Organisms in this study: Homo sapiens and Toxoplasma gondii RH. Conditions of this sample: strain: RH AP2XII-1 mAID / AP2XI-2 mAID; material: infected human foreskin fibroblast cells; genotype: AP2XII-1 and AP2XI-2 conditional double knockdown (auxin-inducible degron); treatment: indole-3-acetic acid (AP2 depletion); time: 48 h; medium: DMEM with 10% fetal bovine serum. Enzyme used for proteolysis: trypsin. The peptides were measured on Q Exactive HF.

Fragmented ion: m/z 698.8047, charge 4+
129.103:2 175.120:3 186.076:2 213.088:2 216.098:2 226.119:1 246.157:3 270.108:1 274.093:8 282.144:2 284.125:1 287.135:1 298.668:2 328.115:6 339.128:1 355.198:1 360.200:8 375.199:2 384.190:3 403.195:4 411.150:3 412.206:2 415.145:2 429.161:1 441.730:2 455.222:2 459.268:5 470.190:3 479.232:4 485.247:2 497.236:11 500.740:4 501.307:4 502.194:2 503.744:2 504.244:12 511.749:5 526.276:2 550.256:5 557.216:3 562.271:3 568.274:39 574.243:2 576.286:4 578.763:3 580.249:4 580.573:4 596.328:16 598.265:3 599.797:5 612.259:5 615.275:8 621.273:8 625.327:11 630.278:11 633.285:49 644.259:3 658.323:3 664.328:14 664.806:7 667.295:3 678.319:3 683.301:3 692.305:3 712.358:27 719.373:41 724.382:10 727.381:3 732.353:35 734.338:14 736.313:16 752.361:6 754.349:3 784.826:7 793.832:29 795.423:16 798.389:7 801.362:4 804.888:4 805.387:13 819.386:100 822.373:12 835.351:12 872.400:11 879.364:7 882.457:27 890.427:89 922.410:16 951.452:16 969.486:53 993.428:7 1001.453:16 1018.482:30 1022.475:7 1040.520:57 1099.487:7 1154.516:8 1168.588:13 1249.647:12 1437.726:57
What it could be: {"EDDKKPGDEASSPDDTSQASVEEEAR": "90%"}
PTMs: none
Chemical formula: C110H174N32O53
Error: -0.3 ppm
Matched intensity: 42%
Backbone bonds with an ion: 12 of 25
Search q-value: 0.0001
From protein: Putative clumping factor B (BN1205_066840, V4ZJN8)
Observed mass: 2791.190 Da
Residues the ladder does not order: E1-S12, P13-D14, T16-S17
Fragment ions:
* 175.12 = y1
* 246.16 = y2
* 375.20 = y3
* 504.24 = y4
* 633.29 = y5
* 732.35 = y6
* 819.39 = y7
* 890.43 = y8
* 1018.48 = y9
* 630.28 = b12++
* 736.31 = b14++
* 793.83 = b15++
* 615.28 = y5-H2O
* 1001.45 = y9-NH3
* 500.74 = y9-H2O++
* 470.19 = b4-H2O
* 752.36 = b7-H2O
* 1154.52 = b11-H2O
* 621.27 = b12-H2O++
* 784.83 = b15-H2O++
* 835.35 = b16-H2O++
* 879.36 = b17-NH3++
* 213.09 = int. PD
* 216.10 = int. SQ
* 270.11 = int. PGD
* 287.14 = int. SQA
* 328.12 = int. PDD
* 415.15 = int. SPDD
* 429.16 = int. PDDT